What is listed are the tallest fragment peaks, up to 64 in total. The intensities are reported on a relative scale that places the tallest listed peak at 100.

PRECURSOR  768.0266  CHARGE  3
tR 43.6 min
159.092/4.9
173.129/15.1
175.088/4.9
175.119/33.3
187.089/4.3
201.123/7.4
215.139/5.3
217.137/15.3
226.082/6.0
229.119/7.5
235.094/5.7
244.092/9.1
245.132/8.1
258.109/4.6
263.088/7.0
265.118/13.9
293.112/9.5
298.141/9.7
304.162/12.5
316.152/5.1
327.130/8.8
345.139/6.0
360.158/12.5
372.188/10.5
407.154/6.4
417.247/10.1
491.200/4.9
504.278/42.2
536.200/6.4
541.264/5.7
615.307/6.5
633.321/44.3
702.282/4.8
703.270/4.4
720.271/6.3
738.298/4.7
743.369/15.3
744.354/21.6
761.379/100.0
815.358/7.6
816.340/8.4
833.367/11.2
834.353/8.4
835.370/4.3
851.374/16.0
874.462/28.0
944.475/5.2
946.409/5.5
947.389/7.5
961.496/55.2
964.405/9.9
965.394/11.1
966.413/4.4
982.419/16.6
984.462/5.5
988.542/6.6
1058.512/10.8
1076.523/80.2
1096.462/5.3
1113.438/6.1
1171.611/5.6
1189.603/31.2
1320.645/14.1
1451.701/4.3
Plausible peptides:
1. YENETTLMMLDSIQESLER (high)
Mods: none | Chemical formula: C96H156N24O37S2 | Bond coverage: 16 of 18 | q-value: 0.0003 | Observed mass: 2301.058 Da | Stretches of unproven order: Y1-E2
What each peak is: 173.129: internal SI-CO, 175.119: y1, 201.123: internal SI, 215.139: internal TL, 217.137: internal LM-CO, 226.082: internal EN-H2O, 229.119: internal LD, 235.094: internal MM-CO, 244.092: internal EN, 245.132: internal LM, 258.109: internal QE, 263.088: internal MM, 265.118: a2, 293.112: b2, 298.141: internal LDS-H2O, 304.162: y2, 316.152: internal LDS, 327.130: internal NET-H2O, 345.139: internal NET, 360.158: internal MLD, 372.188: y6-H2O++, 407.154: b3, 417.247: y3, 491.200: internal MMLD, 504.278: y4, 536.200: b4, 615.307: y5-H2O, 633.321: y5, 738.298: b6, 743.369: y6-H2O, 744.354: y6-NH3, 761.379: y6, 833.367: b7-H2O, 834.353: b7-NH3, 851.374: b7, 874.462: y7, 944.475: y8-NH3, 961.496: y8, 964.405: b8-H2O, 965.394: b8-NH3, 982.419: b8, 1058.512: y9-H2O, 1076.523: y9, 1171.611: y10-H2O, 1189.603: y10, 1320.645: y11, 1451.701: y12

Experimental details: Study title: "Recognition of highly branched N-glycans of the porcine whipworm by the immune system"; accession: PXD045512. Sampled organism(s): Trichuris suis. SDS-PAGE band excised, reduced, alkylated, in-gel trypsin digestion; nano-LC on Acclaim PepMap C18 (25 cm) with acetonitrile/formic acid gradient; Q Exactive HF Orbitrap, positive mode, top-10 HCD data-dependent acquisition. Cleavage enzyme: trypsin.